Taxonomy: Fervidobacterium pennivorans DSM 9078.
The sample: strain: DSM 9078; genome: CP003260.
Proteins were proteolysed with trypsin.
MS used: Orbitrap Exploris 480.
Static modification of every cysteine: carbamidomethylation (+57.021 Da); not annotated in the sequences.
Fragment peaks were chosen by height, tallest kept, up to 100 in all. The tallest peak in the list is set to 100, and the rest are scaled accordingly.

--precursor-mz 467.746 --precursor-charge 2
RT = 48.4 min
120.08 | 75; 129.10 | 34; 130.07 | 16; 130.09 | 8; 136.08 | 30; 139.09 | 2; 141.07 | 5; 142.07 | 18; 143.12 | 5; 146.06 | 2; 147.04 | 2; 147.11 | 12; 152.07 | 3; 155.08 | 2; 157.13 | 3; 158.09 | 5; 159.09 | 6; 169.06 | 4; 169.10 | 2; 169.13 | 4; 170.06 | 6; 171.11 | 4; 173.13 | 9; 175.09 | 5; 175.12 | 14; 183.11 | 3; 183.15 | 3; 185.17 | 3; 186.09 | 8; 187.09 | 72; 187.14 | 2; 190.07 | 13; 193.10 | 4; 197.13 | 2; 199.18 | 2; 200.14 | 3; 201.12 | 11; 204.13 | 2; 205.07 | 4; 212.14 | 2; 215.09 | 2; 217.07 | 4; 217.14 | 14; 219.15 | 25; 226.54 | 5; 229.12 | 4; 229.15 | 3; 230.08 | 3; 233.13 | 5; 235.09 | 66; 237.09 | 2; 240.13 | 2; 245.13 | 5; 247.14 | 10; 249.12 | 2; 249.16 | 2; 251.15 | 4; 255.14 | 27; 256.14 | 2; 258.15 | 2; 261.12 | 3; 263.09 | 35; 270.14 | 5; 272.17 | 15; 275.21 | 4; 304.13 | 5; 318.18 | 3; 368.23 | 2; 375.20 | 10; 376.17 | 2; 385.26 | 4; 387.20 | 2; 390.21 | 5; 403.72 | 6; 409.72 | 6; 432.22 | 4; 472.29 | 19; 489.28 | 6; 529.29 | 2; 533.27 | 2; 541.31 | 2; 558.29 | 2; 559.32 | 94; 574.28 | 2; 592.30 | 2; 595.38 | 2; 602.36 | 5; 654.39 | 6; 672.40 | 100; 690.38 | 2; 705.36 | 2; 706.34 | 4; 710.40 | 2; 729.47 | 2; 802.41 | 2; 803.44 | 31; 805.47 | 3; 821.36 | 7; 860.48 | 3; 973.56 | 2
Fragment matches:
* 158.09 = y1-NH3
* 173.13 = IS-CO internal
* 175.12 = y1
* 183.11 = IS-H2O internal
* 201.12 = IS internal
* 217.14 = MI-CO internal
* 235.09 = a2
* 245.13 = MI internal
* 255.14 = y2-NH3
* 263.09 = b2
* 272.17 = y2
* 368.23 = y3-NH3
* 376.17 = b3
* 385.26 = y3
* 472.29 = y4
* 541.31 = y5-H2O
* 559.32 = y5
* 654.39 = y6-H2O
* 672.40 = y6
* 803.44 = y7
Top candidate: MMISSIPR, almost certain
PTMs: none
Theoretical neutral mass: 933.4776 Da
Matched intensity: 46%
Cleavages seen: 7 of 7
Protein match: Transcriptional regulator (Ferpe_2047, H9UF01)
Protein positions: 72-79
Species: Fervidobacterium pennivorans
Order taken from the database: none